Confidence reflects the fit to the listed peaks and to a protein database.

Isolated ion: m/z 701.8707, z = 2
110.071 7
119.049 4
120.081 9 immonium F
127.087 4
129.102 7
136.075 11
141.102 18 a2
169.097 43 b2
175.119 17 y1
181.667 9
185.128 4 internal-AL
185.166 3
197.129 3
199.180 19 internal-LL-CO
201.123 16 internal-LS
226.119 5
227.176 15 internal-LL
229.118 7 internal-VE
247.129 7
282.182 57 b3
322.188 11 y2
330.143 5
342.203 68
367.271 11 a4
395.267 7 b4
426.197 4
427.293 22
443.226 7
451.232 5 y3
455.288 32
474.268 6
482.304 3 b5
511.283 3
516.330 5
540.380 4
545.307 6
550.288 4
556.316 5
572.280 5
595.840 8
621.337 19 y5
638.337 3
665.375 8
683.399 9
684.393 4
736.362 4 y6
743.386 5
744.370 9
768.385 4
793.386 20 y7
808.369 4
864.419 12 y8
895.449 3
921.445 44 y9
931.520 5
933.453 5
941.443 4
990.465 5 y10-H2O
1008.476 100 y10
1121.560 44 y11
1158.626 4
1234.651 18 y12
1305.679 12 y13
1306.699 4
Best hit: PALLSGAGDAVEFR
Reliability: high
Formula: C62H99N17O20 | Calculated monoisotopic mass: 1401.7252 Da | Mass error: +1.2 ppm | Explained intensity: 62% | Bond coverage: 12 of 13 | From protein: Peptide synthetase MbtE (Peptide synthase) (mbtE, I6Y0L1) | Taxon: Mycobacterium tuberculosis | Order not shown by the fragments: A10-V11

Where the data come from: The sample was prepared from Mycobacterium tuberculosis H37Rv. Proteolytic enzyme: trypsin. The measurements were made on Orbitrap Eclipse.